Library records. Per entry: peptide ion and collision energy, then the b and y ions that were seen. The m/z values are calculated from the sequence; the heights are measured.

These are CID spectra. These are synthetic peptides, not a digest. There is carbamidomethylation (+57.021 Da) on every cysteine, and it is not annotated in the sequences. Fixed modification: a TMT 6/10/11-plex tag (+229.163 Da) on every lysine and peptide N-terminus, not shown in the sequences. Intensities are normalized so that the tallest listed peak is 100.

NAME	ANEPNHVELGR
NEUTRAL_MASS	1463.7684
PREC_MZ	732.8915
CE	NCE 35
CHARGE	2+
921.490; 100 "y8" / 544.293; 64 "b3" / 560.783; 38 "b8 2+" / 1120.558; 36 "b8" / 1164.576; 25 "y10" / 345.224; 24 "y3" / 710.394; 24 "y6" / 1290.664; 18 "b10" / 415.250; 16 "b2" / 446.727; 16 "b6 2+"
755.389; 16 "b5" / 892.447; 16 "b6" / 991.516; 13 "b7" / 617.325; 12 "b9 2+" / 474.267; 11 "y4" / 573.336; 11 "y5" / 645.836; 11 "b10 2+" / 301.207; 9 "b1" / 496.262; 9 "b7 2+" / 1050.533; 8 "y9"
582.791; 3 "y10 2+" / 1233.642; 3 "b9" / 232.140; 2 "y2" / 461.249; 2 "y8 2+" / 641.346; 2 "b4" / 824.437; 2 "y7"

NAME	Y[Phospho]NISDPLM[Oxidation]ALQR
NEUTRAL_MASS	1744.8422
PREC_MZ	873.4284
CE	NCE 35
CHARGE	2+
902.386; 100 "b5" / 844.471; 65 "y7" / 700.327; 6 "b3" / 487.299; 3 "y4" / 587.243; 3 "b2" / 1046.530; 3 "y9" / 1112.523; 3 "b7" / 473.200; 2 "b1" / 634.334; 2 "y5" / 787.359; 2 "b4"
959.498; 2 "y8" / 1259.558; 2 "b8" / 1571.738; 2 "b11" / 303.178; 1 "y2" / 416.262; 1 "y3" / 1159.614; 1 "y10" / 1273.657; 1 "y11" / 1443.679; 1 "b10"

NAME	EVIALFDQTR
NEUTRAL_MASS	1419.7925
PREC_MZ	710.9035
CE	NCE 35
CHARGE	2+
404.225; 100 "y3" / 359.213; 59 "b1" / 458.281; 58 "b2" / 1017.582; 53 "b7" / 642.402; 52 "b4" / 755.486; 47 "b5" / 571.365; 45 "b3" / 850.442; 29 "y7" / 963.526; 23 "y8" / 902.555; 15 "b6"
1062.594; 15 "y9" / 666.321; 14 "y5" / 779.405; 14 "y6" / 519.252; 8 "y4" / 1246.688; 6 "b9" / 276.167; 3 "y2" / 1145.640; 3 "b8" / 482.267; 2 "y8 2+"

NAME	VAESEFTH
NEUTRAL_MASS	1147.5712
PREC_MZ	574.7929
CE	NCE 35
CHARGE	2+
993.509; 100 "b7" / 892.461; 53 "b6" / 745.393; 49 "b5" / 529.318; 22 "b3" / 257.124; 18 "y2" / 404.193; 12 "y3" / 620.267; 10 "y5" / 329.239; 6 "b1" / 616.350; 6 "b4" / 820.347; 6 "y7"
400.276; 4 "b2" / 533.235; 3 "y4" / 749.310; 2 "y6"

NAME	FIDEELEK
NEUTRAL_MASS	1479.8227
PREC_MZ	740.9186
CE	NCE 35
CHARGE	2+
605.350; 100 "b3" / 876.488; 83 "y5" / 1105.562; 32 "b7" / 991.515; 31 "y6" / 618.402; 28 "y3" / 377.239; 27 "b1" / 1104.599; 27 "y7" / 376.276; 26 "y1" / 863.435; 26 "b5" / 490.323; 16 "b2"
505.318; 14 "y2" / 976.519; 13 "b6" / 747.445; 10 "y4" / 734.392; 8 "b4"

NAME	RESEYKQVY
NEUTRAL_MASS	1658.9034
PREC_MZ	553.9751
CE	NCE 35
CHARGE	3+
690.388; 100 "b7 2+" / 366.198; 48 "b4 2+" / 739.922; 44 "b8 2+" / 731.389; 36 "b4" / 626.359; 32 "b6 2+" / 409.208; 24 "y3" / 766.466; 24 "y4" / 929.529; 20 "y5" / 182.081; 16 "y1" / 258.161; 16 "b2 2+"
301.677; 12 "b3 2+" / 281.150; 8 "y2" / 386.271; 8 "b1" / 447.730; 8 "b5 2+" / 1145.604; 8 "y7" / 193.639; 4 "b1 2+" / 602.346; 4 "b3" / 894.452; 4 "b5"

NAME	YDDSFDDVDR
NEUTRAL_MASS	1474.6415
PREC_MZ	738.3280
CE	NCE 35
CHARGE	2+
623.287; 100 "b3" / 853.369; 95 "y7" / 1087.442; 93 "b7" / 972.415; 85 "b6" / 504.241; 63 "y4" / 1301.537; 59 "b9" / 389.214; 48 "y3" / 508.260; 41 "b2" / 968.396; 36 "y8" / 1083.422; 14 "y9"
1186.510; 12 "b8" / 710.319; 11 "b4" / 393.234; 8 "b1" / 857.388; 8 "b5" / 619.268; 3 "y5" / 766.337; 3 "y6" / 290.146; 2 "y2" / 310.138; 1 "y5 2+"

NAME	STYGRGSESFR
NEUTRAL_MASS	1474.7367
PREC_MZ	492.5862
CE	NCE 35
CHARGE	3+
651.320; 100 "b10 2+" / 534.270; 80 "b8 2+" / 577.786; 76 "b9 2+" / 682.315; 54 "y6" / 409.219; 51 "y3" / 397.722; 40 "b5 2+" / 638.335; 29 "b4" / 418.250; 24 "b2" / 175.119; 22 "y1" / 581.313; 22 "b3"
625.294; 17 "y5" / 580.278; 12 "y10 2+" / 538.262; 10 "y4" / 469.748; 8 "b7 2+" / 419.712; 7 "y7 2+" / 322.187; 5 "y2" / 426.232; 5 "b6 2+" / 529.754; 5 "y9 2+" / 317.202; 4 "b1" / 448.223; 3 "y8 2+"
1154.564; 2 "b9"

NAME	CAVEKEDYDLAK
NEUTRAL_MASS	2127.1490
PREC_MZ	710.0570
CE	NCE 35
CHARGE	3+
560.306; 100 "b3" / 560.397; 89 "y3" / 784.887; 89 "b9 2+" / 838.487; 70 "y5" / 588.328; 16 "b6 2+" / 689.349; 16 "b4" / 720.411; 15 "y8 2+" / 376.276; 14 "y1" / 447.313; 13 "y2" / 869.985; 13 "y11 2+"
675.424; 11 "y4" / 876.948; 11 "b11 2+" / 390.201; 9 "b1" / 953.514; 9 "y6" / 523.807; 7 "b5 2+" / 727.374; 7 "b8 2+" / 461.238; 6 "b2" / 541.782; 3 "y7 2+" / 1082.557; 3 "y7" / 1290.676; 2 "b7"
1568.767; 2 "b9"